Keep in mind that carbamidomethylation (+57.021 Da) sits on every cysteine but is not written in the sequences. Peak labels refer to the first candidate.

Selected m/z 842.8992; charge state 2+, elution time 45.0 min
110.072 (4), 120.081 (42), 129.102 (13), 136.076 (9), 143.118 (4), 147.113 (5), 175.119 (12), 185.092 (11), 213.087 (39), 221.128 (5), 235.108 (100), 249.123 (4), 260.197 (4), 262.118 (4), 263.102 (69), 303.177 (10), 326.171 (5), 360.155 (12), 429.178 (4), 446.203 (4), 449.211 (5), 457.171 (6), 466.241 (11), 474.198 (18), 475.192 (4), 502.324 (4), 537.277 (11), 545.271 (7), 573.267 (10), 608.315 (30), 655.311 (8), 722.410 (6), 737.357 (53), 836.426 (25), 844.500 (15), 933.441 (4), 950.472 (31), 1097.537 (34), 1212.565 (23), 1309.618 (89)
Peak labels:
175.12 y1
303.18 y3
466.24 y4
537.28 y5
608.32 y6
737.36 y7
836.43 y8
950.47 y9
1097.54 y10
1212.57 y11
1309.62 y12
655.31 y12²⁺
263.10 b2
449.21 y4-NH3
933.44 y9-NH3
235.11 a2
185.09 int(PD-CO)
213.09 int(PD)
262.12 int(FN)
326.17 int(LPD)
360.16 int(PDF)
474.20 int(PDFN)
573.27 int(PDFNV)
120.08 F immonium
136.08 Y immonium
Proposed sequence: DFLPDFNVEAAYGAR (almost certain)
Modified residues: none | Chemical formula: C77H109N19O24 | Error: -3.2 ppm | Cleavages seen: 12 of 14 | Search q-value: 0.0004 | Protein match: Outer membrane protein TolC (EDE11_104128, A0ABY2CPX7) | Residues: 271-285 | Measured neutral mass: 1683.784 Da

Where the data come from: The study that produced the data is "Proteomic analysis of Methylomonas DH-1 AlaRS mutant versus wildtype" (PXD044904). This one is from Methylomonas sp. Recorded for this sample: strain: DH-1; material: cells; medium: nitrate mineral salts medium with 20% methane. Digestion enzyme: trypsin. The measurements used Q Exactive Plus as the mass spectrometer and HCD for fragmentation.